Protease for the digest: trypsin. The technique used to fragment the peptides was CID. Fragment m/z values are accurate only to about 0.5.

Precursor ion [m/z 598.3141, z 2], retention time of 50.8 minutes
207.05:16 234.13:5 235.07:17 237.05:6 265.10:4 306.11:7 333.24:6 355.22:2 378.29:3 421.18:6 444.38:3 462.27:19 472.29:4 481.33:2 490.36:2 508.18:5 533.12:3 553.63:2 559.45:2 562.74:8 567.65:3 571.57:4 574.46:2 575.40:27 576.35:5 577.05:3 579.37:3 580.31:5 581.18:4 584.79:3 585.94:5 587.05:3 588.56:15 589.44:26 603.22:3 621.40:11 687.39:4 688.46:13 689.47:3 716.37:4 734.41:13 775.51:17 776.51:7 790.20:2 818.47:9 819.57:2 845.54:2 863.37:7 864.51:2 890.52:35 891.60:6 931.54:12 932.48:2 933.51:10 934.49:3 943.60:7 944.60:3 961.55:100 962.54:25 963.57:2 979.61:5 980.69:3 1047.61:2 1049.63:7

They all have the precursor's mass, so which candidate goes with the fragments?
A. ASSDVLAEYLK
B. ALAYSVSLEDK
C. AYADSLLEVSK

Which one? C, AYADSLLEVSK.

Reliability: 0.99
Annotated peaks:
207.05	a(2)
234.13	y(2)
235.07	b(2)
306.11	b(3)
333.24	y(3)
421.18	b(4)
444.38	y(4)-H2O
462.27	y(4)
481.33	y(9)++
508.18	b(5)
562.74	y(10)++
575.40	y(5)
576.35	y(5) M+1
589.44	parent-H2O++
603.22	b(6)-H2O
621.40	b(6)
688.46	y(6)
689.47	y(6) M+1
716.37	b(7)-H2O
734.41	b(7)
775.51	y(7)
776.51	y(7) M+1
863.37	b(8)
864.51	b(8) M+1
890.52	y(8)
891.60	y(8) M+1
943.60	y(9)-H2O
961.55	y(9)
962.54	b(9)
963.57	b(9) M+1
1049.63	b(10)